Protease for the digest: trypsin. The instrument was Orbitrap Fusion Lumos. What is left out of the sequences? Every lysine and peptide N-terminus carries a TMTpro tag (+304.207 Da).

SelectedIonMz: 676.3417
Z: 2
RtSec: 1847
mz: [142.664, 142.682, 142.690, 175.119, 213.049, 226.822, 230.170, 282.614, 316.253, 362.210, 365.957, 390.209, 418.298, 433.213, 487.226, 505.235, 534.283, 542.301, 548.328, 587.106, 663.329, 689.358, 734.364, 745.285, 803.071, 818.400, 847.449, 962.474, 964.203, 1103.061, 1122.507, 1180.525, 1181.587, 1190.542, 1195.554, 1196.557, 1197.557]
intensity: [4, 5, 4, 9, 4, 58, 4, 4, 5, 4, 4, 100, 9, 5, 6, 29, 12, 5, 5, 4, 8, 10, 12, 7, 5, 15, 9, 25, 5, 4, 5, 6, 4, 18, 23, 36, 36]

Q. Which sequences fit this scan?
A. NDEALN[+0.9840]SQR - 0.99

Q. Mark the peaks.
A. [(175.119, "y1"), (390.209, "y3"), (505.235, "y4"), (689.358, "y6"), (818.400, "y7"), (534.283, "b2"), (663.329, "b3"), (734.364, "b4"), (847.449, "b5"), (962.474, "b6"), (487.226, "y4-H2O")]

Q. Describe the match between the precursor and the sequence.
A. Using the theoretical m/z of 676.3423, one obtains an error of -0.9 ppm.

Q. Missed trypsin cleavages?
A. No site was missed.

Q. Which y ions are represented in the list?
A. y1, y3, y4, y6 and y7.

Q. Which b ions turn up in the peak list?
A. b2, b3, b4, b5 and b6.